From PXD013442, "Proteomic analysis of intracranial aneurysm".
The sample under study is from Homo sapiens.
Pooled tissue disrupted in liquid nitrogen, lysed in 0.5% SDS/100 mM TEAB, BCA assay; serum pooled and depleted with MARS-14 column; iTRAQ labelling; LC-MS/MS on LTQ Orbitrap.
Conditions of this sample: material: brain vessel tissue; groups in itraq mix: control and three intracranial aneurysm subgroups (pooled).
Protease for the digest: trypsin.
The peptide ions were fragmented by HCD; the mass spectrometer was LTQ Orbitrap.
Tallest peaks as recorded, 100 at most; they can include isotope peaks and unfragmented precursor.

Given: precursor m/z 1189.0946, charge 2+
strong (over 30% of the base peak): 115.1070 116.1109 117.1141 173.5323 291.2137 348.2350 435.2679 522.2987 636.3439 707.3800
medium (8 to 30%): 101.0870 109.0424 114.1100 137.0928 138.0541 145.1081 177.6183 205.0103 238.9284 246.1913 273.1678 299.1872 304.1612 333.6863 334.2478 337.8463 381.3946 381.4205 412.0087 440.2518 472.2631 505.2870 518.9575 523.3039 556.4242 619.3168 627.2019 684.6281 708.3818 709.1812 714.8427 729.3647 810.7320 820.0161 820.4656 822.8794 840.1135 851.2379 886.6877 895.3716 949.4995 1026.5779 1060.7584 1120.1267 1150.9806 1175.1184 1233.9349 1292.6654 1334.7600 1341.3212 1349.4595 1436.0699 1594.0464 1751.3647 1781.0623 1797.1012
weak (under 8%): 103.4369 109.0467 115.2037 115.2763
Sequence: (itraq4)-QAQQERDELADEIANSSGK(itraq4)
Chance of being right: 99%
Formula: C91[13C]6H161N29[15N]2O38 | Monoisotopic mass: 2376.1761 Da | Share of listed intensity explained: 58% | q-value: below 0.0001 | Source protein: Myosin-9 (MYH9, P35579) | Position in protein: 1698-1716 | Measured neutral mass: 2376.175 Da
Peak annotations: y1 (291.2137) | y2 (348.2350) | y3 (435.2679) | y4 (522.2987) | y5 (636.3439) | y6 (707.3800) | y7 (820.4656) | y8 (949.4995) | b1 (273.1678) | b3 (472.2631) | b5 (729.3647) | b11(2+) (714.8427) | y5-17 (619.3168) | tag ion (145.1081) | reporter (114.1100) | reporter (115.1070) | reporter (116.1109) | reporter (117.1141) | y4 13C (523.3039) | y6 13C (708.3818)